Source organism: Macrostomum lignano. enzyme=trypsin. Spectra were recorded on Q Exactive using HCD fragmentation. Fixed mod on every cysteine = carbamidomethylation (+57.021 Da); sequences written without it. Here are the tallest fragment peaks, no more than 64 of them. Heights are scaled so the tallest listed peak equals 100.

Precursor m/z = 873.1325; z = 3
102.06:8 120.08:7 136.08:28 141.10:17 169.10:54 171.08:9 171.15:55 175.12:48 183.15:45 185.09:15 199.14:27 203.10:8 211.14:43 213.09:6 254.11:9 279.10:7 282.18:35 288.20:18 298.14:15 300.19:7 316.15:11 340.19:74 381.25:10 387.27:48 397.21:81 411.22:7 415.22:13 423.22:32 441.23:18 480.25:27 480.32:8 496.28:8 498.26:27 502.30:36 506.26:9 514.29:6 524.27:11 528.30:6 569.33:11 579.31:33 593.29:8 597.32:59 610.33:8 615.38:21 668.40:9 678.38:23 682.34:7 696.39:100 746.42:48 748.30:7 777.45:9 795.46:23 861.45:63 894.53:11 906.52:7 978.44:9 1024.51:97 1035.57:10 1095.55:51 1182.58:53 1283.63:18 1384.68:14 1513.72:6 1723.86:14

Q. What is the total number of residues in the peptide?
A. Peptide length = 24 residues.

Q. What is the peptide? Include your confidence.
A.
- VVPALDTVVPLETTSAYDMLDVIR	firm, 99%

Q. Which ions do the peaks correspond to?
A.
imm E: 102.06
imm Y: 136.08
internal PA-CO: 141.10
internal PA: 169.10
a(2): 171.15
y(1): 175.12
internal PL-CO: 183.15
internal TT-H2O: 185.09
b(2): 199.14
internal TT: 203.10
internal PL: 211.14
internal YD: 279.10
internal PAL: 282.18
y(2): 288.20
internal DTV-H2O: 298.14
internal TVV: 300.19
internal DTV: 316.15
internal PLE: 340.19
internal VPAL: 381.25
y(3): 387.27
internal PALD: 397.21
internal DTVV: 415.22
internal PLET: 441.23
b(5): 480.32
internal PALDT: 498.26
y(4): 502.30
internal PALDTV: 597.32
y(5): 615.38
a(7): 668.40
b(7)-H2O: 678.38
b(7): 696.39
y(6): 746.42
b(8)-H2O: 777.45
b(8): 795.46
y(7): 861.45
b(9): 894.53
y(8): 1024.51
y(9): 1095.55
y(10): 1182.58
y(11): 1283.63
y(12): 1384.68
y(13): 1513.72
y(15): 1723.86

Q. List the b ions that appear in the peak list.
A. b2, b5, b7, b8 and b9.